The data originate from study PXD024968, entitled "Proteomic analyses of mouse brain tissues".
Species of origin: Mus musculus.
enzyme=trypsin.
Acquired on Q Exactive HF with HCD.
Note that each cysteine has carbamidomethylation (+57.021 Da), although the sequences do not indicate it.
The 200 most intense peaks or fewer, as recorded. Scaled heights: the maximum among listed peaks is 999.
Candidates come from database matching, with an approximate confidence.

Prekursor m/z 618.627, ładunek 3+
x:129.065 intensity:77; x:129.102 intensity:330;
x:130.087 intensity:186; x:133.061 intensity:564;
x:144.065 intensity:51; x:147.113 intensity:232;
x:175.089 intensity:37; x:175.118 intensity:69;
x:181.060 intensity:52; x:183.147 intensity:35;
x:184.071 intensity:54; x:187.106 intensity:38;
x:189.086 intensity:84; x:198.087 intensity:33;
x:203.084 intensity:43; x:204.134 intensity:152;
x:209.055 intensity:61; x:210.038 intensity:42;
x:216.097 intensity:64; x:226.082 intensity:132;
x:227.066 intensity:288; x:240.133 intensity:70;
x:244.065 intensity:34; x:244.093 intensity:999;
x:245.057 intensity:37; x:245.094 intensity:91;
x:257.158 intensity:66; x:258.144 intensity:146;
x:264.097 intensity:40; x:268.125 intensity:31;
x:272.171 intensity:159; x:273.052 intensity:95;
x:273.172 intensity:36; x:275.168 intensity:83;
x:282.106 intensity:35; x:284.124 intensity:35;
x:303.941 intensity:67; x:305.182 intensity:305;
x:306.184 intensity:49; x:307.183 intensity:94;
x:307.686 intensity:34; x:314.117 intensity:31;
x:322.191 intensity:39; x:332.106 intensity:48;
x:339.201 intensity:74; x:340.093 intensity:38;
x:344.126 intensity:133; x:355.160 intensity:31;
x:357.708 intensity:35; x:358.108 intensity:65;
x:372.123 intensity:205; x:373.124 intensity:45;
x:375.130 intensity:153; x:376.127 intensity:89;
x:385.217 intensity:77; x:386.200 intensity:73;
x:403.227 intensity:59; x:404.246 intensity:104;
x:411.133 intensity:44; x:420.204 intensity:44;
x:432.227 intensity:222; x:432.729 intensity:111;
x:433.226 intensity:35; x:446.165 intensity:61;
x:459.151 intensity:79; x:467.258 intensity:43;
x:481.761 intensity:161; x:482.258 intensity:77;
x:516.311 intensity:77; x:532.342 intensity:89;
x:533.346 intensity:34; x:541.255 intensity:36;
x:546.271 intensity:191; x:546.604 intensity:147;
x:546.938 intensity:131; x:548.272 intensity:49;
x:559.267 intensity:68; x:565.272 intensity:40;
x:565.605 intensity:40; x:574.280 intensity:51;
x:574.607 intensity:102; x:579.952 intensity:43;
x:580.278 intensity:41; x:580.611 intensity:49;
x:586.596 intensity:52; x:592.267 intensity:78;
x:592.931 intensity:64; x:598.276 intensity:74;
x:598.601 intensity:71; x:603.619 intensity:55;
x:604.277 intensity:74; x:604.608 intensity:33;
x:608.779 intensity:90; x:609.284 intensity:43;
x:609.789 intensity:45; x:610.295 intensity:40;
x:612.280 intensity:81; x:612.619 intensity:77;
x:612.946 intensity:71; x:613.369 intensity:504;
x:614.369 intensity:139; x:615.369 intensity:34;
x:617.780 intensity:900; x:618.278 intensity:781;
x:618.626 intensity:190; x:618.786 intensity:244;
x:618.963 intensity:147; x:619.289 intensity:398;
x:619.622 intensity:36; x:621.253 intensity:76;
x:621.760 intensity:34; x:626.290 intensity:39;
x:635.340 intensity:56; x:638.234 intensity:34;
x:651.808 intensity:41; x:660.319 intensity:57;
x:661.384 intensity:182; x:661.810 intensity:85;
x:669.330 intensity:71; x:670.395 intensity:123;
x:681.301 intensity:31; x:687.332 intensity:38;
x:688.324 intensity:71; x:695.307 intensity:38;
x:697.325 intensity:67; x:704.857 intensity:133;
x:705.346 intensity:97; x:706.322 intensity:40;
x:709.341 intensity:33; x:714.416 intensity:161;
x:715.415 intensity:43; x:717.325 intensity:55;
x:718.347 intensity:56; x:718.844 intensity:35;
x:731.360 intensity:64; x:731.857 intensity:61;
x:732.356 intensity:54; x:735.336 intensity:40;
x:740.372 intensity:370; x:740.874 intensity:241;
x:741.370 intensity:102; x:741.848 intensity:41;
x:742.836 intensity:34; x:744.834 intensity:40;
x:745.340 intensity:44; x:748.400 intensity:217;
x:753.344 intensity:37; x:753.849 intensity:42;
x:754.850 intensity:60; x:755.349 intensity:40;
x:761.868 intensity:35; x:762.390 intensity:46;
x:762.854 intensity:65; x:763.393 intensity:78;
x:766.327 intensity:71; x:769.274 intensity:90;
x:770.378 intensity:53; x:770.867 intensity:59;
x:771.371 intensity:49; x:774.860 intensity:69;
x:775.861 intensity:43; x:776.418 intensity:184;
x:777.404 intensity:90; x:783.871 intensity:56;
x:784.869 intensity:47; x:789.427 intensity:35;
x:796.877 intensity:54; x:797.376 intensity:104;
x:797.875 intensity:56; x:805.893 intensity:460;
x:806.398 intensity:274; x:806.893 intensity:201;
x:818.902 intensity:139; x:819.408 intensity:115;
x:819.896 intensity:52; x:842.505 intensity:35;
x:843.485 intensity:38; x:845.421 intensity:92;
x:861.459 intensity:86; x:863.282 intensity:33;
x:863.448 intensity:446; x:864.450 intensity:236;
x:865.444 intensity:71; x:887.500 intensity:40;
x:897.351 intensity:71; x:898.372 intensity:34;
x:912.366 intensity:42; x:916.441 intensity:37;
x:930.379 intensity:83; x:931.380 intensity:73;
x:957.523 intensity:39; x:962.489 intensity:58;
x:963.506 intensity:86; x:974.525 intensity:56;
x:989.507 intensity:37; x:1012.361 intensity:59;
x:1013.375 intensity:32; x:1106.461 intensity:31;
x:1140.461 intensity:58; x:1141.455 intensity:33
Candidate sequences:
  DQMAATEQDKTPLQQK with a sodium ion in place of a proton (+21.982 Da); the site is not settled: probable
Organism: Mus musculus; Observed mass: 1852.859 Da
Fragment assignments: {"129.102": "y1-H2O", "130.087": "y1-NH3", "147.113": "y1", "175.089": "internal MA-CO", "203.084": "internal MA", "216.097": "a2", "226.082": "b2-H2O", "227.066": "b2-NH3", "244.093": "b2", "245.094": "b2 13C", "257.158": "y2-H2O", "258.144": "y2-NH3", "275.168": "y2", "307.183": "y5^2", "307.686": "y5^2 13C", "339.201": "internal PLQ", "357.708": "y6^2", "358.108": "b3-NH3", "375.130": "b3", "385.217": "y3-H2O", "386.200": "y3-NH3", "403.227": "y3", "446.165": "b4", "467.258": "internal PLQQ", "516.311": "y4", "612.946": "precursor-NH3^3", "613.369": "y5", "614.369": "y5 13C", "615.369": "y5 13C2", "618.626": "precursor^3", "618.963": "precursor^3 13C", "621.253": "b11^2", "660.319": "y11-H2O^2", "669.330": "y11^2", "704.857": "y12^2", "714.416": "y6", "715.415": "y6 13C", "717.325": "b13-H2O^2", "731.360": "y13-H2O^2", "731.857": "y13-H2O^2 13C", "732.356": "y13-H2O^2 13C2", "740.372": "y13^2", "740.874": "y13^2 13C", "741.370": "y13^2 13C2", "769.274": "b7", "796.877": "y14-H2O^2", "797.376": "y14-NH3^2", "797.875": "y14-NH3^2 13C", "805.893": "y14^2", "806.398": "y14^2 13C", "806.893": "y14^2 13C2", "842.505": "y7", "897.351": "b8", "957.523": "y8", "1012.361": "b9", "1140.461": "b10", "1141.455": "b10 13C"}